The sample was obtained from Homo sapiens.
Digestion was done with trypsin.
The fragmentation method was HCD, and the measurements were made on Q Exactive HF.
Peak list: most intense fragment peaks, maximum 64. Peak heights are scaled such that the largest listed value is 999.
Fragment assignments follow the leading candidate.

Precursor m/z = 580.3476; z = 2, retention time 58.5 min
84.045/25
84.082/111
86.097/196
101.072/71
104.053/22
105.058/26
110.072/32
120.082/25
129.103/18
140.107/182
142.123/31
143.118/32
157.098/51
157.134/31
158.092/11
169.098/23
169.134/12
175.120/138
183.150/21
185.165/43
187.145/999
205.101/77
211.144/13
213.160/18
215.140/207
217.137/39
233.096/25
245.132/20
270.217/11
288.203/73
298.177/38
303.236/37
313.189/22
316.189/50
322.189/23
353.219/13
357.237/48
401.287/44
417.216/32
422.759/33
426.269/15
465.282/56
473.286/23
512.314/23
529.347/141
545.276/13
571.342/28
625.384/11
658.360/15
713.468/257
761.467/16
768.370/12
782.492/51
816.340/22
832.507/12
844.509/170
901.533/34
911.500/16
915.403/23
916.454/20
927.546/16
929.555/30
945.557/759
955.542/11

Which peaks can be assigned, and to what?
175.120 y1 +R, 288.203 y2 +L, 401.287 y3 +L, 529.347 y4 +Q, 713.468 y5 +K(prop), 357.237 y5(2+), 844.509 y6 +M, 422.759 y6(2+), 945.557 y7 +T, 473.286 y7(2+), 215.140 b2 +TI, 316.189 b3 +T, 158.092 y1-17, 927.546 y7-18, 298.177 b3-18, 187.145 a2, 571.342 prec-18(2+), 205.101 internal TM-28, 233.096 internal TM, 313.189 internal K(prop)Q, 417.216 internal TMK(prop), 426.269 internal K(prop)QL, 545.276 internal TMK(prop)Q, 84.045 Q-17 immonium, 86.097 L/I immonium, 101.072 Q immonium, 104.053 M immonium

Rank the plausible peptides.
TITMK(prop)QLLR (0.90)